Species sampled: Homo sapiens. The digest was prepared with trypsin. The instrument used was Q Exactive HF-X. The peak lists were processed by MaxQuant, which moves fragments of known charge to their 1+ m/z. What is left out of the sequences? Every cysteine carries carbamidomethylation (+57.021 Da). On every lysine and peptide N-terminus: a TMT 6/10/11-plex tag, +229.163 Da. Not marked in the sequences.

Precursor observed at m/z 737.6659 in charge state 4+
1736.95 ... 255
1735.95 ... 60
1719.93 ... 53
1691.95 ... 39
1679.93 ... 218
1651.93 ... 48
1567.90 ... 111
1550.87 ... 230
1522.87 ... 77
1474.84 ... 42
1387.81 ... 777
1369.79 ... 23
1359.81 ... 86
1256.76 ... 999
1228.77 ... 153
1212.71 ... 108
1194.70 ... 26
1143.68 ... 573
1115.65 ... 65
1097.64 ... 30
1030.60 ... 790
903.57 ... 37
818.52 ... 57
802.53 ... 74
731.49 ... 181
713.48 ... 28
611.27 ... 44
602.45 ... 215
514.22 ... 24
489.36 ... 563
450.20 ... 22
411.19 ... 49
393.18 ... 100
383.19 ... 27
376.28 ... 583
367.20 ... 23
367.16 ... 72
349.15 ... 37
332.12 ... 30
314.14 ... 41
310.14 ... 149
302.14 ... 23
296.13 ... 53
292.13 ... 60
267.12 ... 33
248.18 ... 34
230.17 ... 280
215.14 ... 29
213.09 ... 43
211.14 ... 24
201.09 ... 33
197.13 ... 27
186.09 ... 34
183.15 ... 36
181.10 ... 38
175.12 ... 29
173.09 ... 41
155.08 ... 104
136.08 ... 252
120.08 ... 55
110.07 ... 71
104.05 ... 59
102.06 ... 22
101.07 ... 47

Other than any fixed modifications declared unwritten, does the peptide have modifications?
None to report.

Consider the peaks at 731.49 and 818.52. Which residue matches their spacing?
A difference of 87.03 is observed; it matches serine (S), residue mass 87.03.

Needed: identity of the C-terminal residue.
Lysine [K].

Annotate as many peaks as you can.
101.07 → immonium Q
102.06 → immonium E
104.05 → immonium M
136.08 → immonium Y
155.08 → int. GP
173.09 → int. TA
186.09 → int. QG
201.09 → int. AE
213.09 → int. PD
230.17 → whole tag
292.13 → int. YQ
296.13 → int. PDT-H2O
302.14 → int. TAE
310.14 → int. PPD
314.14 → int. PDT
349.15 → int. YQG
367.16 → int. GPPD
376.28 → y1
411.19 → int. PPDT
489.36 → y2
514.22 → int. PDTAE
602.45 → y3
611.27 → int. PPDTAE
713.48 → b3-H2O
731.49 → b3
802.53 → y5
818.52 → b4
903.57 → y6
1030.60 → b6
1097.64 → y8-H2O
1115.65 → y8
1143.68 → b7
1194.70 → y9-H2O
1212.71 → y9
1228.77 → a8
1256.76 → b8
1359.81 → a9
1369.79 → b9-H2O
1387.81 → b9
1522.87 → a10
1550.87 → b10
1735.95 → b12

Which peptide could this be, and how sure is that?
GSKSPDLLMYQGPPDTAEIIK
Certainty: firm, 99%

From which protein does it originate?
Alpha-ketoglutarate dehydrogenase component 4 (KGD4, P82909), residues 58 to 78.

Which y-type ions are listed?
y1, y2, y3, y5, y6, y8 and y9.